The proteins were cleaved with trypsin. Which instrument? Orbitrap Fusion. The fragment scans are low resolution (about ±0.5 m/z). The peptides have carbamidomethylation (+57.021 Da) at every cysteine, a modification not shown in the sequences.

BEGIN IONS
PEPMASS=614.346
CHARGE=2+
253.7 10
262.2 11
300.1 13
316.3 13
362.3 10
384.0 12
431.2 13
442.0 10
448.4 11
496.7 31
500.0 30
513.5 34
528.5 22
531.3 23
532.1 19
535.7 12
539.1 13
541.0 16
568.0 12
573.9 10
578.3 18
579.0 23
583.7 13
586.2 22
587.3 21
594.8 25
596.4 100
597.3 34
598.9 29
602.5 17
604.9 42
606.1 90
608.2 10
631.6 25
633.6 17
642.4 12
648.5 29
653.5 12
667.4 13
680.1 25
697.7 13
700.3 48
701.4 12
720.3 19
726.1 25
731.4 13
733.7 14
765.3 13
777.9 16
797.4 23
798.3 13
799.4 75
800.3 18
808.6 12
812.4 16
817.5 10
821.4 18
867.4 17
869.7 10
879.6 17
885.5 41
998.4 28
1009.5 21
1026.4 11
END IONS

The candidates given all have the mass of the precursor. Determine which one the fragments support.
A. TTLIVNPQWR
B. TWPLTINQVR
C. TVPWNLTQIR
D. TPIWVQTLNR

Which one? A, TTLIVNPQWR. The counts of b and y ions that match are 8 for A, 1 for B, 1 for C and 3 for D.

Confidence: confident
Interpreted peaks:
- 316.3: b3
- 513.5: y8++
- 586.2: y4
- 604.9: prec-H2O++
- 642.4: b6
- 700.3: y5
- 701.4: y5 13C
- 799.4: y6
- 800.3: y6 13C
- 867.4: b8